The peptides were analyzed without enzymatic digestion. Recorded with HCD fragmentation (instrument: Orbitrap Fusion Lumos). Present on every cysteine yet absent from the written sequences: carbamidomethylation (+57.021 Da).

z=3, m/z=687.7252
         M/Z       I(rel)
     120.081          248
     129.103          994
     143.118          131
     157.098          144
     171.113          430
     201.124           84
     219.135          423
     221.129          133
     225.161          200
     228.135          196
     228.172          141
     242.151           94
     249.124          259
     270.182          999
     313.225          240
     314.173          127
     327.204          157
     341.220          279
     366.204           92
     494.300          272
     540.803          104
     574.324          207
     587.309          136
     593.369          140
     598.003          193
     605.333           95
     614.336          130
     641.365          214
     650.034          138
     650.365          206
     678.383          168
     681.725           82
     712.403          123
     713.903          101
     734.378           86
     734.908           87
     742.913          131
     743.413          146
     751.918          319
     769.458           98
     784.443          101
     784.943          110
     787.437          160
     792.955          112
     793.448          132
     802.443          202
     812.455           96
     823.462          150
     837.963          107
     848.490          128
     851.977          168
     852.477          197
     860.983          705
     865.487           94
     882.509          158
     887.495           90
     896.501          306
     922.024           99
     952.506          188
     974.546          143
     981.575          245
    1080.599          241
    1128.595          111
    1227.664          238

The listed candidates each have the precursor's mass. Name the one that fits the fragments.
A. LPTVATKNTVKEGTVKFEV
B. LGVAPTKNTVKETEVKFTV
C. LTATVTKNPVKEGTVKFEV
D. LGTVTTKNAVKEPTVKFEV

B, namely LGVAPTKNTVKETEVKFTV. Matching the b and y ions to the spectrum gives 1 for A, 21 for B, 2 for C and 2 for D.

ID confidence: 99%
Fragment ions: 219.14 (y2), 366.20 (y3), 494.30 (y4), 593.37 (y5), 823.46 (y7), 952.51 (y8), 1080.60 (y9), 540.80 (y9++), 812.46 (y14++), 860.98 (y15++), 896.50 (y16++), 598.00 (y16+++), 974.55 (y18++), 650.03 (y18+++), 171.11 (b2), 270.18 (b3), 341.22 (b4), 882.51 (b9), 981.58 (b10), 734.91 (b14++), 784.44 (b15++), 848.49 (b16++), 922.02 (b17++), 201.12 (y2-H2O), 851.98 (y15-H2O++), 887.50 (y16-H2O++), 865.49 (b9-NH3), 143.12 (a2), 313.23 (a4), 681.73 (p-H2O+++), 129.10 (int(GV-CO)), 157.10 (int(GV)), 221.13 (int(FT-CO)), 228.14 (int(GVA)), 228.17 (int(VK)), 249.12 (int(FT)), 327.20 (int(PTK)), 641.37 (int(PTKNTV)), 120.08 (immonium F), 650.37 (y18+++ isotope), 784.94 (b15++ isotope), 852.48 (y15-H2O++ isotope)